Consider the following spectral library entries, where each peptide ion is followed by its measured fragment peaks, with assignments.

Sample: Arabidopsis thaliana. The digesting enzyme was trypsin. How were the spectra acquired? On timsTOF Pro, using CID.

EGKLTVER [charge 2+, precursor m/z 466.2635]
• 287.139 → 4 [y2-NH3]
• 297.159 → 4 [b3-H2O]
• 298.146 → 6 [b3-NH3]
• 304.166 → 3 [y2]
• 315.171 → 3 [b3]
• 365.222 → 3
• 370.213 → 3 [b7-H2O++]
• 380.197 → 2
• 382.250 → 2
• 387.213 → 5
• 392.237 → 3
• 392.357 → 3
• 401.266 → 3
• 401.741 → 6 [y7++]
• 403.230 → 12 [y3]
• 408.193 → 3
• 410.252 → 10
• 411.226 → 2 [b4-NH3]
• 414.306 → 2
• 416.722 → 4
• 419.233 → 3
• 429.254 → 3
• 434.242 → 3
• 439.240 → 3
• 439.759 → 5
• 448.280 → 3
• 448.755 → 4
• 460.248 → 2
• 471.235 → 3
• 486.281 → 3
• 487.277 → 3
• 493.283 → 5
• 501.308 → 4 [a5]
• 504.284 → 66 [y4]
• 504.704 → 2
• 505.314 → 3
• 511.296 → 6 [b5-H2O]
• 514.272 → 2
• 524.236 → 3
• 529.298 → 6 [b5]
• 539.347 → 3
• 543.291 → 2
• 555.327 → 3
• 561.338 → 3
• 593.309 → 3
• 598.308 → 3
• 599.350 → 6 [y5-H2O]
• 610.355 → 2 [b6-H2O]
• 617.370 → 100 [y5]
• 617.441 → 2
• 618.472 → 4
• 627.370 → 3
• 689.410 → 3
• 701.435 → 2
• 722.393 → 8
• 727.456 → 3 [y6-H2O]
• 732.418 → 5
• 745.458 → 3 [y6]
• 745.484 → 3
• 784.465 → 3 [y7-H2O]
• 788.279 → 5
• 874.529 → 2
• 913.520 → 40
• 931.531 → 22 [precursor]
Conf.: 99%